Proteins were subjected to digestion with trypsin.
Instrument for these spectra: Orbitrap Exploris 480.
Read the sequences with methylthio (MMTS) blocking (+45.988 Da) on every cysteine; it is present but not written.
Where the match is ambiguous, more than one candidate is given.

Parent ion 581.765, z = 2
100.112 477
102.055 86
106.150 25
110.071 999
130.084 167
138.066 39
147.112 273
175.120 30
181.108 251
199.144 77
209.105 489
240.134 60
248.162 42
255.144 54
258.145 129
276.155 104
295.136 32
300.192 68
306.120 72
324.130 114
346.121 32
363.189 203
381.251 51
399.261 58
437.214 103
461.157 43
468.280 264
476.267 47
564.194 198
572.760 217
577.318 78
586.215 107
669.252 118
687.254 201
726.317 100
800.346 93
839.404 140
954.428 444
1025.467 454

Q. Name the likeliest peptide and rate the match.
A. HADICTLSEK
Match probability: 99%

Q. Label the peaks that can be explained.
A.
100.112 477 none
102.055 86 imm(E)
106.150 25 none
110.071 999 imm(H)
130.084 167 y1-NH3
138.066 39 none
147.112 273 y1
175.120 30 none
181.108 251 a2
199.144 77 none
209.105 489 b2
240.134 60 none
248.162 42 none
255.144 54 none
258.145 129 y2-H2O
276.155 104 y2
295.136 32 none
300.192 68 none
306.120 72 b3-H2O
324.130 114 b3
346.121 32 none
363.189 203 y3
381.251 51 none
399.261 58 none
437.214 103 b4
461.157 43 none
468.280 264 none
476.267 47 y4
564.194 198 none
572.760 217 prec-H2O++
577.318 78 y5
586.215 107 b5
669.252 118 b6-H2O
687.254 201 b6
726.317 100 y6
800.346 93 b7
839.404 140 y7
954.428 444 y8
1025.467 454 y9

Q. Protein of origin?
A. Albumin (ALB, P02768), residues 534 to 543.

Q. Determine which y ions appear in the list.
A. y1, y2, y3, y4, y5, y6, y7, y8 and y9.